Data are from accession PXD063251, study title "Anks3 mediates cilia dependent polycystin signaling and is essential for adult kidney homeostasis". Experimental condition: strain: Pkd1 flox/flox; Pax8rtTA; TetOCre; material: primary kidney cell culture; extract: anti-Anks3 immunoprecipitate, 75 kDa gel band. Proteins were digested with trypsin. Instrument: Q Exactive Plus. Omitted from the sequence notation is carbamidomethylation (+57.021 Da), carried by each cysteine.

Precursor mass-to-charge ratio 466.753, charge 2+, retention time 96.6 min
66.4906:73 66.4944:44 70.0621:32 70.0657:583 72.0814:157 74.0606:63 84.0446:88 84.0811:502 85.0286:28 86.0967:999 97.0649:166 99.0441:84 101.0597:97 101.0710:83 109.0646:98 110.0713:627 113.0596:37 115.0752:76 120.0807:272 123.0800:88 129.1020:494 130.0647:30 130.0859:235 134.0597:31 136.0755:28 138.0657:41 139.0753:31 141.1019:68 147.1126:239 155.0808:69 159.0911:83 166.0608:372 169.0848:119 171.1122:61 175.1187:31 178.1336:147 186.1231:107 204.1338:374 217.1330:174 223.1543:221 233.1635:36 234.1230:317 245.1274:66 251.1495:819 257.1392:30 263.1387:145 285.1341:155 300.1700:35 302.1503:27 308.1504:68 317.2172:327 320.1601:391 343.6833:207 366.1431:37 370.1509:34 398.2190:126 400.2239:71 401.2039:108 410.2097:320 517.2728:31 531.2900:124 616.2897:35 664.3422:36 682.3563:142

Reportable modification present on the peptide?
Yes, modified as follows: dioxidation on W4.

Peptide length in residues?
It has 7 residues.

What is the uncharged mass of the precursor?
Evaluating 2 × (m/z − 1.00728) gives 931.491 Da.

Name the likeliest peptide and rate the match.
- LHFW(diox)LGK - 90%

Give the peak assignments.
84.0811	imm(K-NH3)
86.0967	imm(L/I)
110.0713	imm(H)
120.0807	imm(F)
129.1020	y1-H2O
130.0859	y1-NH3
147.1126	y1
159.0911	imm(W)
171.1122	internal LG
186.1231	y2-H2O
204.1338	y2
223.1543	a2
251.1495	b2
257.1392	internal HF-CO
285.1341	internal HF
317.2172	y3
366.1431	internal FW(diox)
398.2190	b3
410.2097	y6²⁺
517.2728	y4-H2O
616.2897	b4
682.3563	y5